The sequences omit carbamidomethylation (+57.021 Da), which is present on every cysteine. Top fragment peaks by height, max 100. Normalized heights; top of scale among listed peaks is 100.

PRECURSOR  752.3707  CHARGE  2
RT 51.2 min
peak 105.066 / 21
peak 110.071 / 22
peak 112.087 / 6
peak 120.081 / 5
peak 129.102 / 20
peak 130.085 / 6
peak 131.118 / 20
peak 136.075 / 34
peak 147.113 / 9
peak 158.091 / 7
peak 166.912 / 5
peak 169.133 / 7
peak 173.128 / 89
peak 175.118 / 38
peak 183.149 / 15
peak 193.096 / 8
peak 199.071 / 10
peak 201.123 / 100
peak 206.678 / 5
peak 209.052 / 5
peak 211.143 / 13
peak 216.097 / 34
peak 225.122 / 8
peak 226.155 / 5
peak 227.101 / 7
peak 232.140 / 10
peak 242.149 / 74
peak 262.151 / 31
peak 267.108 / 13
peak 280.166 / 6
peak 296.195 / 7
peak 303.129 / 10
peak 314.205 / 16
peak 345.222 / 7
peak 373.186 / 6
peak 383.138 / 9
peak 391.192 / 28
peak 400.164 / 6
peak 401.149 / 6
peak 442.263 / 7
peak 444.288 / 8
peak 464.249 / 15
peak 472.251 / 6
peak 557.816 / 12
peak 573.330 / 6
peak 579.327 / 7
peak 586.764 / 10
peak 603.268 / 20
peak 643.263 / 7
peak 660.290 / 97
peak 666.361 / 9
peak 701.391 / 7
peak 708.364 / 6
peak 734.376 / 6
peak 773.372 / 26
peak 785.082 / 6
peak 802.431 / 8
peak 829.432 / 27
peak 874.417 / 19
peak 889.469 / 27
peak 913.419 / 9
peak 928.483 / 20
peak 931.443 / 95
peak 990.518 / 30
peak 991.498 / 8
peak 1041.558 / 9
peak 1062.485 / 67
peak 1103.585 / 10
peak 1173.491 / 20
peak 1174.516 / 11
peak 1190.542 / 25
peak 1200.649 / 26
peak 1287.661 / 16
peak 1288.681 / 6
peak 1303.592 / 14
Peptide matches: {"TVIQMGTIGPDESR": 0.99}
Calculated mass: 1502.7399 Da | Share of listed intensity explained: 55% | Bond coverage: 11 of 13 | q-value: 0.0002 | Protein: 3-hydroxyacid dehydrogenase (NITMOv2_4821, A0A0K2GK06) | Residues: 87-100 | Taxon: Nitrospira moscoviensis | Order not fixed by the main ion series: T1-V2, P10-D11
What each peak is: immonium R-NH3 = 112.087, y1-NH3 = 158.091, a2 = 173.128, y1 = 175.118, b2 = 201.123, internal IQ = 242.149, y2 = 262.151, b3-H2O = 296.195, b3 = 314.205, y3-H2O = 373.186, y3 = 391.192, b4 = 442.263, y11-H2O++ = 586.764, y5 = 603.268, y6-NH3 = 643.263, y6 = 660.290, y7 = 773.372, y8 = 874.417, y9-H2O = 913.419, y9 = 931.443, y10 = 1062.485, y11 = 1190.542

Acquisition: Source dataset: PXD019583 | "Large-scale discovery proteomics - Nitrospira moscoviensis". The analysed material came from Nitrospira moscoviensis. Deep discovery proteomics of the nitrite-oxidizing bacterium Nitrospira moscoviensis grown on nitrite in a membrane bioreactor, to confirm expression of a genome-scale metabolic model. A soluble/whole-cell protein digest was split into 8 high pH reversed-phase fractions, and a membrane protein fraction was digested with five protease schemes; each was injected in duplicate. Sample conditions: run type: fraction series; strain: M-1; genome: NZ_CP011801.1; material: cells; medium: NOB mineral salts medium with nitrite; setting: membrane bioreactor, steady state; extract: soluble protein fraction, high pH reversed-phase fractionated; fraction: high pH fraction 3. Enzymatic digestion was performed using trypsin. The experiment used Q Exactive as its mass spectrometer.